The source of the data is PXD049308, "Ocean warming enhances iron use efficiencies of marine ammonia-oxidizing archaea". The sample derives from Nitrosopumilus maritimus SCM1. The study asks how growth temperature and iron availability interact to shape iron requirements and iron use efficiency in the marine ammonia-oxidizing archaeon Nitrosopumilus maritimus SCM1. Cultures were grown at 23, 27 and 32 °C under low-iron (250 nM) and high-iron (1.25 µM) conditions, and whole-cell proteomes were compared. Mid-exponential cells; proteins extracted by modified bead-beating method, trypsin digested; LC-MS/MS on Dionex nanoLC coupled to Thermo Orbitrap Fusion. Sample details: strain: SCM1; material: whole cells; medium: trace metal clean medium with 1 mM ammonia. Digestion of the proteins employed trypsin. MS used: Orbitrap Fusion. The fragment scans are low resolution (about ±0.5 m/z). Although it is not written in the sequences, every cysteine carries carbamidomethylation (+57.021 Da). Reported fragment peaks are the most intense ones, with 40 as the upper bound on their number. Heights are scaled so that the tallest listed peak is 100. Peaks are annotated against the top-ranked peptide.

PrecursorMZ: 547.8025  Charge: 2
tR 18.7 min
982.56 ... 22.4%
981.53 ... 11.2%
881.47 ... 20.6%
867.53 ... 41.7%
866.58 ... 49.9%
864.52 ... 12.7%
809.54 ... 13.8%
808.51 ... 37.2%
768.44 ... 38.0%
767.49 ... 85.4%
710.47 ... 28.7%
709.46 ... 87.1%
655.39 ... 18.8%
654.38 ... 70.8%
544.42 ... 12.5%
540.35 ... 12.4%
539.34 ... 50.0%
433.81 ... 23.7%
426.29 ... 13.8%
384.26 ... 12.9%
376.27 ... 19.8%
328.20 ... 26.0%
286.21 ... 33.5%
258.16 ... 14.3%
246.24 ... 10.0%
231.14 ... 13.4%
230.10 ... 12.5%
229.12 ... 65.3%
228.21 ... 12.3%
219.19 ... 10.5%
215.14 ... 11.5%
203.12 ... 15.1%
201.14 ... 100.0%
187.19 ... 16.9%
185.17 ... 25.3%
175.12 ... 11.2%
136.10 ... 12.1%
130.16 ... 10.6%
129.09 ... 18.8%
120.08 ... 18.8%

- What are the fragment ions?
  {"y1": 175.12, "y3": 426.29, "y4": 539.34, "y5": 654.38, "y6": 767.49, "y6++": 384.26, "y7": 866.58, "y7++": 433.81, "b2": 229.12, "b3": 328.20, "a2": 201.14, "y4 isotope": 540.35, "y5 isotope": 655.39, "y6 isotope": 768.44}

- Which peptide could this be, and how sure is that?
  DIVIDINHR, very high